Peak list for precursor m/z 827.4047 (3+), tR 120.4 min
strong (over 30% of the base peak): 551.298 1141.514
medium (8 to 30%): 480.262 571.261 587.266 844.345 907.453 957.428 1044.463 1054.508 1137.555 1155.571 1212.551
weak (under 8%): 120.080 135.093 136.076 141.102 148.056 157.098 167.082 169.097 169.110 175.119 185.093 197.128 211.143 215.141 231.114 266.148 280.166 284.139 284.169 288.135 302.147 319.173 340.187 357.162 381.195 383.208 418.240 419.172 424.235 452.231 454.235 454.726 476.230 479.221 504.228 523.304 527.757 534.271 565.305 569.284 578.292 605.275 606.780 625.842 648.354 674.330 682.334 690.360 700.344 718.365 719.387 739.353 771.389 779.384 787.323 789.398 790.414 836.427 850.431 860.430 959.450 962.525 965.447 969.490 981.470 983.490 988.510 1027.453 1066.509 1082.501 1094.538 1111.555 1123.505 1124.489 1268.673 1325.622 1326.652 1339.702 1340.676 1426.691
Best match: APPWVPAMGFTLAPSLGC[Cysteinyl]FVGSR
Confidence: 90%
Modified residues: cysteinylation on C18 | Calculated mass: 2479.1851 Da | Error: +2.9 ppm | Species: Homo sapiens | Measured neutral mass: 2479.192 Da | Order not shown by the fragments: A1-P2, G21-S22
What each peak is: 120.08 = Imm-F, 141.10 = a2, 157.10 = internal VG, 167.08 = internal PS-H2O, 169.10 = b2, 175.12 = y1, 185.09 = internal PS, 197.13 = internal VP, 215.14 = internal TL, 266.15 = b3, 284.14 = internal PW, 302.15 = y3-NH3, 319.17 = y3, 357.16 = internal PAMG, 381.20 = internal PPW, 383.21 = internal PWV, 418.24 = y4, 424.24 = a4, 452.23 = b4, 479.22 = y8++, 480.26 = internal PPWV, 504.23 = internal PAMGF, 523.30 = a5, 551.30 = b5, 565.31 = y5, 571.26 = y10++, 605.28 = internal PAMGFT, 606.78 = y11++, 648.35 = b6, 719.39 = b7, 787.32 = y6, 844.35 = y7, 850.43 = b8, 907.45 = b9, 957.43 = y8, 965.45 = y18++, 1044.46 = y9, 1054.51 = b10, 1123.51 = y10-H2O, 1124.49 = y10-NH3, 1137.56 = b11-H2O, 1141.51 = y10, 1155.57 = b11, 1212.55 = y11, 1325.62 = y12, 1339.70 = b13, 1426.69 = y13

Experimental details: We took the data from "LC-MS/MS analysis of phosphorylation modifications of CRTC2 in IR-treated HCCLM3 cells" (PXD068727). The sample was obtained from Homo sapiens. The sample: strain: HCCLM3; material: cells; treatment: ionizing irradiation; extract: CRTC2 pull-down, tryptic digest. Enzyme used for proteolysis: trypsin. Acquisition details: instrument Orbitrap Eclipse, fragmentation HCD.